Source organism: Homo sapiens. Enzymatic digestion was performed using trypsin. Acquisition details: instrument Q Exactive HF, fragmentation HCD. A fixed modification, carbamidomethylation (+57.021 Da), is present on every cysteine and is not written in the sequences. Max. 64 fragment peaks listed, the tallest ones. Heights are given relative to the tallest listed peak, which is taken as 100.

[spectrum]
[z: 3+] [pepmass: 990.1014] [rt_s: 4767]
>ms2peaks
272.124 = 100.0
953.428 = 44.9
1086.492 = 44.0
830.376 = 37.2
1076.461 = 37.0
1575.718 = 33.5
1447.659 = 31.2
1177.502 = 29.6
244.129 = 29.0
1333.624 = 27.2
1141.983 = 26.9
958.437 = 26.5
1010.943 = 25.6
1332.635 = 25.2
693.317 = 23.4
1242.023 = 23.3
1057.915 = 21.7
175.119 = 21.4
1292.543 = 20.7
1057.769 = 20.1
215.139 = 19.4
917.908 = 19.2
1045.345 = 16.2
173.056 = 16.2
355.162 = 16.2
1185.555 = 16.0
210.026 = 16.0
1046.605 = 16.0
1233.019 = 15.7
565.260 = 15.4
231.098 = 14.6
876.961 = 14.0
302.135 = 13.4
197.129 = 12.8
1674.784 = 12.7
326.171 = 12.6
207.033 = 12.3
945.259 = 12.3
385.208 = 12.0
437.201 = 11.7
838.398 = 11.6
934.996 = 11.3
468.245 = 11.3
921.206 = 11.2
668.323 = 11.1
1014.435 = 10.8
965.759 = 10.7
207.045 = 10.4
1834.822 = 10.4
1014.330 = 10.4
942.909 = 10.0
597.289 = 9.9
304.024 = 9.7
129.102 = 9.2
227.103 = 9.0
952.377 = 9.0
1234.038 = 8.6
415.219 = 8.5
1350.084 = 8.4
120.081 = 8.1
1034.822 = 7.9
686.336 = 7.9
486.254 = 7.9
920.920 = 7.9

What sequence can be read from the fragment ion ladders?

The neutral mass is 2967.282 Da for the 3+ precursor at m/z 990.1014.

The y series is read from the C-terminus and starts from water plus a proton (19.018):
y1 175.119: +156.101 = R
y3 437.201: +262.082 = a gap, perhaps D + F, or D + M(+15.99), or M + M
y4 565.260: +128.059 = Q
y5 693.317: +128.057 = Q
y6 830.376: +137.059 = H
y7 958.437: +128.061 = Q
y8 1086.492: +128.055 = Q
y9 1185.555: +99.063 = V
y10 1332.635: +147.080 = F
y11 1447.659: +115.024 = D
y12 1575.718: +128.059 = Q
y13 1674.784: +99.066 = V
y14 1834.822: +160.038 = C(+57.02)
Gap between the last y ion and the whole peptide (MH+): 1133.47 = a stretch of undetermined residues

The b ions, taken from the N-terminus, build up from a proton (1.007):
b2 173.056: +172.049 = a gap, perhaps D + G
b3 272.124: +99.068 = V
b4 385.208: +113.084 = L/I
b5 486.254: +101.046 = T
b7 686.336: +200.082 = a gap, perhaps A + E

From b 686.336, y 1834.822 and the neutral mass: 448.14 = a stretch of undetermined residues

So far the sequence reads (172.049 Da)VLT(200.082 Da)(448.14 Da)CVQDFVQQHQQ(262.082 Da)R, with masses in place of the unread parts. I and L are not distinguished.

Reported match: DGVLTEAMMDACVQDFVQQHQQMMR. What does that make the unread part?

DG weighs 172.048, for the gap of 172.049.
EA weighs 200.080, for the gap of 200.082.
MMDA weighs 448.145, for the gap of 448.14.
MM weighs 262.081, for the gap of 262.082.
Calculated mass 2967.281 Da; observed 2967.282 Da.

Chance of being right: 99%
Fragment annotation: imm. F 120.081; b2 173.056; y1 175.119; internal-LT-H2O 197.129; internal-LT 215.139; internal-TE 231.098; a3 244.129; b3 272.124; internal-TEA 302.135; b4 385.208; internal-LTEA 415.219; y3 437.201; b5-H2O 468.245; b5 486.254; y4 565.260; b6-H2O 597.289; b7-H2O 668.323; b7 686.336; y5 693.317; y6 830.376; y14++ 917.908; y15++ 953.428; y7 958.437; y16++ 1010.943; y17++ 1076.461; y8 1086.492; y18++ 1141.983; y19++ 1177.502; y9 1185.555; y20-H2O++ 1233.019; y20++ 1242.023; y21++ 1292.543; y10 1332.635; y11 1447.659; y12 1575.718; y13 1674.784; y14 1834.822